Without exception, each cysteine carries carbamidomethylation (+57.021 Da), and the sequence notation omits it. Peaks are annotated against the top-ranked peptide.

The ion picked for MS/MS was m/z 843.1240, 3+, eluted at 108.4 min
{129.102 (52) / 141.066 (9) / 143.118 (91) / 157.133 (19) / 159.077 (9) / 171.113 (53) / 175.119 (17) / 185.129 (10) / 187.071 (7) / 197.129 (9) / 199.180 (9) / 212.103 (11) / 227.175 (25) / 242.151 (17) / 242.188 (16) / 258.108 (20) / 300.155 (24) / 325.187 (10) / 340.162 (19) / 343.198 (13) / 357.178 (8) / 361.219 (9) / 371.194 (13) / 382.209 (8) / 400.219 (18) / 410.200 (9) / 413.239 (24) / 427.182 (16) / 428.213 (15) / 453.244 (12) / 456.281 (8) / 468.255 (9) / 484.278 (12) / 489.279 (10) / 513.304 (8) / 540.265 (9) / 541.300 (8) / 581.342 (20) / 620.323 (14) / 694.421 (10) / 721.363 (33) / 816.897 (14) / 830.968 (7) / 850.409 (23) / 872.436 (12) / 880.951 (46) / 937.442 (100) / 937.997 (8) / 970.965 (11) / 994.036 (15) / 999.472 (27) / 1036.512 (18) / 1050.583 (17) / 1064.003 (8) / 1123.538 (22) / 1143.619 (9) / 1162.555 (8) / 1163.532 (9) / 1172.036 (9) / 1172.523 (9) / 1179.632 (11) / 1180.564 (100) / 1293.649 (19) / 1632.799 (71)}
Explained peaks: y1 +R 175.119, y3 +SV 361.219, y4 +Q 489.279, y5 +M 620.323, y6 +T 721.363, y7 +E 850.409, y8 +S 937.442, y9 +V 1036.512, y10 +S 1123.538, y11 +G 1180.564, y12 +I 1293.649, y15 +PNQ 1632.799, y15²⁺ 816.897, y16²⁺ +K 880.951, y18²⁺ +LI 994.036, y19²⁺ +I 1050.583, y21²⁺ +N(deam)A 1143.619, b2 +GI 171.113, b3 +A 242.151, b4 +N(deam) 357.178, b5 +A 428.213, b6 +I 541.300, y11-H2O 1162.555, y11-NH3 1163.532, y16-NH3²⁺ 872.436, b5-H2O 410.200, b17-NH3²⁺ 830.968, a2 143.118, a5 400.219, a6 513.304, int. IA-CO 157.133, int. AN(deam)-CO 159.077, int. IA 185.129, int. AN(deam) 187.071, int. IL-CO 199.180, int. PN 212.103, int. IL 227.175, int. IK 242.188, int. AN(deam)A 258.108, int. IAN(deam) 300.155, int. PNQ 340.162, int. IAN(deam)A 371.194, int. N(deam)AIL 413.239, int. PNQI 453.244, int. KPNQ 468.255
Proposed peptide: GIAN(deam)AILIKPNQIGSVSETMQSVR (confidence 99%)
Elemental formula: C108H187N31O36S | Calculated monoisotopic mass: 2526.3476 Da | Mass error: +1.0 ppm | Explained intensity: 80% | Protein match: Enolase (eno, A0AAI8MKV9) | Taxon: Helicobacter cinaedi | Order not fixed by the main ion series: G1-I2, P10-Q12, S22-V23

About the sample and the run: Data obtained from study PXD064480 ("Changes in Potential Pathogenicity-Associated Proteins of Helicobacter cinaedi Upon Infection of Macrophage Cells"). This one is from Helicobacter cinaedi CCUG 18818 = ATCC BAA-847. Conditions of this sample: strain: ATCC BAA-847. Peptides were produced with trypsin as the protease. Data were collected on Q Exactive HF.